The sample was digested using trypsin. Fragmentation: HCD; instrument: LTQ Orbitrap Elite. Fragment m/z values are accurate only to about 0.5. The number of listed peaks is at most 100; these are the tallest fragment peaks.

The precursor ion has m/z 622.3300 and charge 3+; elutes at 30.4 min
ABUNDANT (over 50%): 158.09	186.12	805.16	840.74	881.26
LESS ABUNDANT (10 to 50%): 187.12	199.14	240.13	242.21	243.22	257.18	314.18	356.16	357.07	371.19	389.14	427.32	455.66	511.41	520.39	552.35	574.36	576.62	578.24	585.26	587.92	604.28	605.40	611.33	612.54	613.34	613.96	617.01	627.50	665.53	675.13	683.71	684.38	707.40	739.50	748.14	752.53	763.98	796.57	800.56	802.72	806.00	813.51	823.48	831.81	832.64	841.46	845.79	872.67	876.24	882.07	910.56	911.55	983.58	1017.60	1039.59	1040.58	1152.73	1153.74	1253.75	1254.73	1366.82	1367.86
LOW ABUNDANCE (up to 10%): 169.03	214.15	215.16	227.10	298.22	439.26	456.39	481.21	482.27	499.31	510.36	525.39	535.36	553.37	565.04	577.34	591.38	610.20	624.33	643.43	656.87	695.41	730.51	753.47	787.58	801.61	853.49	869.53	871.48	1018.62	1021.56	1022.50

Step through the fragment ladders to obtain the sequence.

The 3+ precursor at m/z 622.3300 corresponds to a neutral mass of 1863.968 Da.

y series, read from the C-terminus, beginning at water plus a proton (19.018):
y 552.35: +533.33 = a gap, left open
y 665.53: +113.18 = L/I
y 752.53: +87.00 = S
y 853.49: +100.96 = T
y 910.56: +57.07 = G
y 1039.59: +129.03 = E
y 1152.73: +113.14 = L/I
y 1253.75: +101.02 = T
y 1366.82: +113.07 = L/I
How far from the last y ion to MH+? 498.16 = a gap, left open

The b ions, taken from the N-terminus, build up from a proton (1.007):
b2 186.12: +185.11 = a gap that could be A + N, or G + K/Q
b3 257.18: +71.06 = A
b4 371.19: +114.01 = N
b5 499.31: +128.12 = K/Q

These steps get as far as [185.11 Da]AN(K/Q)LTLEGTSL[533.33 Da], leaving the gaps open. Read L as L or I.

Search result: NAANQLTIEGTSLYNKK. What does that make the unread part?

NA weighs 185.080, for the gap of 185.11.
YNKK weighs 533.296, for the gap of 533.33.
The peptide's calculated mass is 1863.969 Da.

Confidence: 0.99
Peak annotations: 840.74 = y15++, 158.09 = a2+, 805.16 = y14++, 186.12 = b2+, 910.56 = y8+, 1039.59 = y9+, 1253.75 = y11+, 627.50 = y11++, 1040.58 = y9+ isotope, 1152.73 = y10+, 1254.73 = y11+ isotope, 911.55 = y8+ isotope, 752.53 = y6+, 748.14 = y13++, 876.24 = y16++, 552.35 = y4+, 257.18 = b3+, 427.32 = y7++, 1367.86 = y12+ isotope, 1366.82 = y12+, 1153.74 = y10+ isotope, 520.39 = y9++, 665.53 = y5+, 240.13 = b3-NH3+, 371.19 = b4+, 753.47 = y6+ isotope, 853.49 = y7+, 553.37 = y4+ isotope, 499.31 = b5+, 695.41 = b7-H2O+, 482.27 = b5-NH3+, 535.36 = y4-NH3+